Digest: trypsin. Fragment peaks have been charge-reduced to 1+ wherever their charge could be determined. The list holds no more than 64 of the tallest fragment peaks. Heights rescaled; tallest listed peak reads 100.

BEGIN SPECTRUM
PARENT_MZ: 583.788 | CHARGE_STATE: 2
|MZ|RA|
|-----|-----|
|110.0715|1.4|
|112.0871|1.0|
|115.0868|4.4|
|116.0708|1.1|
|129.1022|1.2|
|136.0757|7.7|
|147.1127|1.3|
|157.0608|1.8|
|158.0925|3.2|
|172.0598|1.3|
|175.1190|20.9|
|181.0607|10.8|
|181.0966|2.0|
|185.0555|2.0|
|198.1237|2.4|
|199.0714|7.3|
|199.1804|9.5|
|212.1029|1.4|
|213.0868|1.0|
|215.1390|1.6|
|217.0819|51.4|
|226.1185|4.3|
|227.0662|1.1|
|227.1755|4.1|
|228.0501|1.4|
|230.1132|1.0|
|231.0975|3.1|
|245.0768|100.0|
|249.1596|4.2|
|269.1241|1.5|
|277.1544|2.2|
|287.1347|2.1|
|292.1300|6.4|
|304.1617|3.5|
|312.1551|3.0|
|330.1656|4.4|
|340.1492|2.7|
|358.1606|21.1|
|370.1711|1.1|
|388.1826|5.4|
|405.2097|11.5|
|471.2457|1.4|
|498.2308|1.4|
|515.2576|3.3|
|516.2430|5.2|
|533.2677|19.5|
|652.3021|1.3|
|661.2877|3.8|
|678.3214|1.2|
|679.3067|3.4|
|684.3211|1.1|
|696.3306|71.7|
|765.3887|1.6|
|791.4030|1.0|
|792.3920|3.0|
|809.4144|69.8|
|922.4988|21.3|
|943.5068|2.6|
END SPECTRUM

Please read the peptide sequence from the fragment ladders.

With a charge of 2+, the precursor at m/z 583.788 amounts to 1165.561 Da as a neutral molecule.

y series from the C-terminal end, starting value H2O + H+ (19.018):
y1 175.1190: +156.1012 = R
y2 304.1617: +129.0427 = E
y3 405.2097: +101.0480 = T
y4 533.2677: +128.0580 = Q
y5 696.3306: +163.0629 = Y
y6 809.4144: +113.0838 = L/I
y7 922.4988: +113.0844 = L/I
End of the y ladder to MH+: 244.07 = perhaps D + E, or M(+15.99) + P (order unknown)

With a proton (1.007) as the starting point, the b ladder from the N-terminus reads:
b2 245.0768: +244.0695 = perhaps D + E, or M(+15.99) + P (order unknown)
b3 358.1606: +113.0838 = L/I
b4 471.2457: +113.0851 = L/I

Putting the steps together: <244.0695>LLYQTER. This is not a full sequence. L is written for L/I.

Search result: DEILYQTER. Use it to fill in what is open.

244.0695 Da is DE, whose residues add up to 244.070.
Peptide mass: 1165.562 Da (calculated).

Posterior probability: 0.99
Explained peaks: 175.1190 is y(1) | 304.1617 is y(2) | 405.2097 is y(3) | 533.2677 is y(4) | 696.3306 is y(5) | 809.4144 is y(6) | 922.4988 is y(7) | 245.0768 is b(2) | 358.1606 is b(3) | 471.2457 is b(4) | 158.0925 is y(1)-NH3 | 287.1347 is y(2)-NH3 | 388.1826 is y(3)-NH3 | 515.2576 is y(4)-H2O | 516.2430 is y(4)-NH3 | 678.3214 is y(5)-H2O | 679.3067 is y(5)-NH3 | 791.4030 is y(6)-H2O | 792.3920 is y(6)-NH3 | 227.0662 is b(2)-H2O | 340.1492 is b(3)-H2O | 217.0819 is a(2) | 330.1656 is a(3) | 199.1804 is internal-IL-CO | 212.1029 is internal-QT-H2O | 213.0868 is internal-TE-H2O | 227.1755 is internal-IL | 230.1132 is internal-QT | 231.0975 is internal-TE | 249.1596 is internal-LY-CO | 277.1544 is internal-LY | 292.1300 is internal-YQ | 112.0871 is R-NH3 immonium | 136.0757 is Y immonium